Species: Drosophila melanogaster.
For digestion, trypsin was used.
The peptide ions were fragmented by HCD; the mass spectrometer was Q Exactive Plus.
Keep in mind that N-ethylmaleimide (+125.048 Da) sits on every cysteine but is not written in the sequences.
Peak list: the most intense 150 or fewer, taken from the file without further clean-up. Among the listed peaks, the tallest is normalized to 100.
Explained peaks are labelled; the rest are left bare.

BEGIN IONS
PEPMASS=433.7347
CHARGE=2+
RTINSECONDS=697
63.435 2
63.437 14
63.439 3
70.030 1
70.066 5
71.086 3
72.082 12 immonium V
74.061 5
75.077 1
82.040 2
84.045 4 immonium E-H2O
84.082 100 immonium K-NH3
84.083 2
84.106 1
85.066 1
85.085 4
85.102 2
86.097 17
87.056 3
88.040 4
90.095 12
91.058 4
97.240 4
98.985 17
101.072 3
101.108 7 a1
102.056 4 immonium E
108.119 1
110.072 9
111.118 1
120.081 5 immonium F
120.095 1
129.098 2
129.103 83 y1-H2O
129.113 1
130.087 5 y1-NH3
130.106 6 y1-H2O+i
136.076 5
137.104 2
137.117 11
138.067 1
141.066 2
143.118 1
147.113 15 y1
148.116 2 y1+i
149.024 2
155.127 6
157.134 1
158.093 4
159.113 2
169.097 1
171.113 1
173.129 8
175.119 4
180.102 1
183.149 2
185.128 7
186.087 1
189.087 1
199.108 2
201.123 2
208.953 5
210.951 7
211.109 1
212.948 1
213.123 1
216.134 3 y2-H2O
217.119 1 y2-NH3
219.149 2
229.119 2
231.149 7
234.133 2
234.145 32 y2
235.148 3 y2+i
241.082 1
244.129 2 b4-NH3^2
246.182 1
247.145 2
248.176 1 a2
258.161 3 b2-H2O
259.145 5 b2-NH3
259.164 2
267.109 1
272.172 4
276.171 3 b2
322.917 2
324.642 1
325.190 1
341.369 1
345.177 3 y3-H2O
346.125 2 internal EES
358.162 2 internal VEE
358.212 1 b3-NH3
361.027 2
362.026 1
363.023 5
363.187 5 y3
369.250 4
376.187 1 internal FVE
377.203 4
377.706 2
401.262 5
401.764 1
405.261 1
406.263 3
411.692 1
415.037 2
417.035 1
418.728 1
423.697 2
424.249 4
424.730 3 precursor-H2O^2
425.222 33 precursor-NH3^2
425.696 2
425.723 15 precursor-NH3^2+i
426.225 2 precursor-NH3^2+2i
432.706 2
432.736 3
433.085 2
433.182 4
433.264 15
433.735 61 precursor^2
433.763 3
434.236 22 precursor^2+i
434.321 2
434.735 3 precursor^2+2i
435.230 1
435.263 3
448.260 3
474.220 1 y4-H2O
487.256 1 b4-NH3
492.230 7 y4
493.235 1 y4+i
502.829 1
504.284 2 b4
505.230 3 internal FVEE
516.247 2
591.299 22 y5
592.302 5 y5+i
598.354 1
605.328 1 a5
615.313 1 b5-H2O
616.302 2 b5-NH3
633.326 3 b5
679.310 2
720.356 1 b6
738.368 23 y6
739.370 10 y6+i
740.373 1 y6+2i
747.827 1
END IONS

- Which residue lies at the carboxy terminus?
  Lysine, i.e. K.

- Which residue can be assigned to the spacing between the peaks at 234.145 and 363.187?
  Observed difference: 129.042. Matching residue: glutamate (E). Residue mass: 129.043.

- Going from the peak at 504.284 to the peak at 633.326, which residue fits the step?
  Between the peaks lies a gap of 129.042, matching glutamate (E), for which the residue mass is 129.043.

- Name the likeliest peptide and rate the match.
  KFVEESK
Assignment confidence: 99%

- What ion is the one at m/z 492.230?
  The ion observed at m/z 492.230 is y4. It represents the last 4 residues (EESK), charge 1+.